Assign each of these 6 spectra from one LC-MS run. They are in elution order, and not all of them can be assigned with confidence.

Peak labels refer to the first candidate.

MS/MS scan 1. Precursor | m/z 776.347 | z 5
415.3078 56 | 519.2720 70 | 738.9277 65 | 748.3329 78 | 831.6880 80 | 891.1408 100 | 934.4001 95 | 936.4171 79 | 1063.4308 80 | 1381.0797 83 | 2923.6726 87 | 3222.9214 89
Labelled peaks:
y_4 519.27
y_7 +GGD 748.33
y_9 +GE 934.40
y_10 +E 1063.43
y_24²⁺ 1381.08
Peptide call: STKGPFAQC[+57.0215]HAVVPPQEHFEEC[+57.0215]M[+15.9949]KEGEGGDALC[+57.0215]R selected as M+3
Reliability: tentative, 55%
Other possibilities: something unlisted (tentative, 45%)

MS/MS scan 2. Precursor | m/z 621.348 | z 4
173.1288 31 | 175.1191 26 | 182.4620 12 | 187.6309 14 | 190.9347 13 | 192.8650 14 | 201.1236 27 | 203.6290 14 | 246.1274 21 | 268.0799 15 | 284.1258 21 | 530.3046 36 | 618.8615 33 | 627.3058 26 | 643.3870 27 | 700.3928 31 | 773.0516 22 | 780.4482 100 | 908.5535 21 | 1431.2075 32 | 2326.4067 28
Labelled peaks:
y_1 +R 175.12
y_5 530.30
y_6 +I 643.39
y_7 +H 780.45
y_12²⁺ 618.86
y_13²⁺ +Y 700.39
b_6 627.31
IS-CO internal 173.13
IS internal 201.12
Peptide call: SGKPQELLDLYGISAKHIANAVR selected as M+2
Reliability: fairly confident, 90%

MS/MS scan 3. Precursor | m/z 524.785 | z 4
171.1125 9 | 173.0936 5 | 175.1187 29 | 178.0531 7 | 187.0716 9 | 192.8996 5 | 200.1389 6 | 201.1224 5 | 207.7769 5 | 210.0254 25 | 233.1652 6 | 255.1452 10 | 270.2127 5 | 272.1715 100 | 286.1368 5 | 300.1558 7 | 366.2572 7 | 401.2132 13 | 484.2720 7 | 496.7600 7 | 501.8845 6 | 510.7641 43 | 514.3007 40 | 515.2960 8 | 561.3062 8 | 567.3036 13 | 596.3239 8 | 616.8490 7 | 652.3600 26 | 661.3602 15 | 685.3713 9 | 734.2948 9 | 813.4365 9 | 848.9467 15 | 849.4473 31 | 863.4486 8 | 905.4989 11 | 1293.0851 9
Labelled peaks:
y_1 +R 175.12
y_2 +P 272.17
y_3 +E 401.21
y_4 +L 514.30
y_5 +F 661.36
y_7 +AM 863.45
y_13²⁺ 813.44
y_14²⁺ +A 848.95
b_2 +LG 171.11
b_3 +E 300.16
b_9²⁺ 510.76
b_10²⁺ +L 567.30
b_11²⁺ +V 616.85
b_12²⁺ +A 652.36
y_2-NH3 255.15
GE internal 187.07
GEV internal 286.14
y_14²⁺ M+1 849.45
Peptide call: LGEVAEQHRLVAMFLEPR selected as M+1
Reliability: confident, 99%

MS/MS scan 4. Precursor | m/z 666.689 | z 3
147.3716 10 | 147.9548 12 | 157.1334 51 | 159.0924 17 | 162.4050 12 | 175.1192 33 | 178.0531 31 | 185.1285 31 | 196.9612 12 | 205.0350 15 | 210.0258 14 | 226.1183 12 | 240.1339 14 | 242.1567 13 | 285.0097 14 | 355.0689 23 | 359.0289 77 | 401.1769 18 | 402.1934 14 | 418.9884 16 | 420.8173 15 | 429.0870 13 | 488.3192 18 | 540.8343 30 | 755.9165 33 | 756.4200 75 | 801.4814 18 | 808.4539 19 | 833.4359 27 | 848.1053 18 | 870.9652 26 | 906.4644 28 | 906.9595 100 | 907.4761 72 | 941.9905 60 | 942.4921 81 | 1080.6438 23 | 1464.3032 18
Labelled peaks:
y_1 +R 175.12
y_4 +LSI 488.32
y_7 +ESE 833.44
y_12²⁺ 755.92
y_15²⁺ +ADD 906.46
y_16²⁺ +A 941.99
b_2 +LA 185.13
a_2 157.13
y_12²⁺ M+1 756.42
y_15²⁺ M+1 906.96
y_16²⁺ M+1 942.49
Peptide call: LAADDFRVKFESELSIR selected as M+2
Reliability: fairly confident, 90%

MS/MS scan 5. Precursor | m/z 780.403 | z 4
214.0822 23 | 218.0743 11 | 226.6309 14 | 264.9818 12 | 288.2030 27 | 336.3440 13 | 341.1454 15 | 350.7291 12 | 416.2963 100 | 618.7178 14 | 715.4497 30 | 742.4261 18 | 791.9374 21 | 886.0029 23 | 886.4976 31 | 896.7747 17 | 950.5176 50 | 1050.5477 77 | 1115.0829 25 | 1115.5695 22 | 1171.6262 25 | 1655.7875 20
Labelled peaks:
y_3 +LRK 416.30
y_6 +LAD 715.45
y_12²⁺ 742.43
y_15²⁺ +STV 886.00
y_16²⁺ +E 950.52
y_18²⁺ +AE 1050.55
y_19²⁺ +E 1115.08
y_20²⁺ +L 1171.63
b_3-H2O 214.08
y_15²⁺ M+1 886.50
Peptide call: SGSAMTLQLEAEESTVQRNEQLLADLRK selected as M+1
Reliability: fairly confident, 90%

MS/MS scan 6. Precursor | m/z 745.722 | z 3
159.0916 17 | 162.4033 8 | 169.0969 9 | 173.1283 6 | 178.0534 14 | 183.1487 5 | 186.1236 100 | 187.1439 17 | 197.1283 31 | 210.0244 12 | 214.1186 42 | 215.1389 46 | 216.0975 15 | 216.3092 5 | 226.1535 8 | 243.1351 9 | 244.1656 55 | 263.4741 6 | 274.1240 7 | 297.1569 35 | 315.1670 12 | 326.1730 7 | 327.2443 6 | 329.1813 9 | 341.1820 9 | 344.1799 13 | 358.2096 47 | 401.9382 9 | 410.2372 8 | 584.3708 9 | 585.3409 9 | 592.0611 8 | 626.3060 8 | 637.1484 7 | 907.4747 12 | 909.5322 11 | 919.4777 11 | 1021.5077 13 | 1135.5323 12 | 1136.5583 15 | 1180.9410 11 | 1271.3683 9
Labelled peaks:
y_2 +PK 244.17
y_3 +N 358.21
y_5 +LI 584.37
y_7 +YC[+57.0215] 907.47
y_8 +N 1021.51
b_2 +NV 214.12
b_3 +T 315.17
y_2-H2O 226.15
y_3-NH3 341.18
b_3-H2O 297.16
b_4-H2O 410.24
a_2 186.12
TI-CO internal 187.14
TI-H2O internal 197.13
TI internal 215.14
TN internal 216.10
IE internal 243.14
C[+57.0215]L internal 274.12
TIE-H2O internal 326.17
ITN internal 329.18
TIE internal 344.18
Peptide call: NVTIEITNLTNNYC[+57.0215]LINPK selected as M+1
Reliability: fairly confident, 85%
Other possibilities: something unlisted (doubtful, 15%)

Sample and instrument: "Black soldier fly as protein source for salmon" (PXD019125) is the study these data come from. The sample comes from Salmo salar. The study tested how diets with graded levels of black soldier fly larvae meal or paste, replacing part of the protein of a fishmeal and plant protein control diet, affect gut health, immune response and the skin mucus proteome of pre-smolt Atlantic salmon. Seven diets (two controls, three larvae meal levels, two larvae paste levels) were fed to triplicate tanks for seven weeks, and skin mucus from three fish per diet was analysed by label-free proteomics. Recorded for this sample: material: skin mucus; time: 7 weeks of feeding. The peptides result from digestion with trypsin. MS2 spectra: HCD, acquired on Q Exactive.